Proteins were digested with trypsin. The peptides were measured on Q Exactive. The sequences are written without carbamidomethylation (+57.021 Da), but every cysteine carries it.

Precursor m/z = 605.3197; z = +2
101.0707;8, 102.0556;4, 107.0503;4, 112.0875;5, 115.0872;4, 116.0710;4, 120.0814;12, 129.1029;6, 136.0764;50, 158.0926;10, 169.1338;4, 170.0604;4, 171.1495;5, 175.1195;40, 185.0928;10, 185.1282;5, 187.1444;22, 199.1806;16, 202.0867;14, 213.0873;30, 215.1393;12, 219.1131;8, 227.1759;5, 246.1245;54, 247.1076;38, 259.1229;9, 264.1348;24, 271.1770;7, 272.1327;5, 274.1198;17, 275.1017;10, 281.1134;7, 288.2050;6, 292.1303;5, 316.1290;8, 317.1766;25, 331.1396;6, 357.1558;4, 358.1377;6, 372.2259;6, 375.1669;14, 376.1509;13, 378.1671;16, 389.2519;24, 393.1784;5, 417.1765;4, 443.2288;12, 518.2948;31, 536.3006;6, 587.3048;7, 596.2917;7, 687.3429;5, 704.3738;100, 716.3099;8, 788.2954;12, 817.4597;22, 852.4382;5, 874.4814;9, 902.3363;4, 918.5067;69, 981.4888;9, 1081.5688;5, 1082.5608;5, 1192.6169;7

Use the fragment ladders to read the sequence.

Precursor m/z = 605.3197, charge = 2+, neutral mass = 1208.625 Da.

y fragments, read from the C-terminus, starting with one water and one proton (19.018):
y1 175.1195: +156.1017 = R
y2 288.2050: +113.0855 = L/I
y3 389.2519: +101.0469 = T
y4 518.2948: +129.0429 = E
y5 704.3738: +186.0790 = W
y6 817.4597: +113.0859 = L/I
y7 918.5067: +101.0470 = T
y8 1081.5688: +163.0621 = Y
From the end of the y ladder to the whole peptide (MH+): 128.06 = Q

The b ions, taken from the N-terminus, build up from a proton (1.007):
b2 292.1303: +291.1230 = a gap that could be Q + Y
b3 393.1784: +101.0481 = T

Peptide matched to the spectrum: QYTIWETLR, computed mass 1208.619 Da. Note that the steps do not separate L from I.

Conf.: 0.99
Annotation:
704.3738  y5
918.5067  y7
136.0764  Imm-Y
175.1195  y1
518.2948  y4
264.1348  a2
389.2519  y3
187.1444  int TI-CO
817.4597  y6
274.1198  b2-H2O
375.1669  b3-H2O
376.1509  b3-NH3
215.1393  int TI
275.1017  b2-NH3
158.0926  y1-NH3
101.0707  a1
316.1290  int WE
271.1770  y2-NH3
372.2259  y3-NH3
288.2050  y2
687.3429  y5-NH3
292.1303  b2
112.0875  Imm-R-NH3
1081.5688  y8
393.1784  b3
102.0556  Imm-E
417.1765  int WET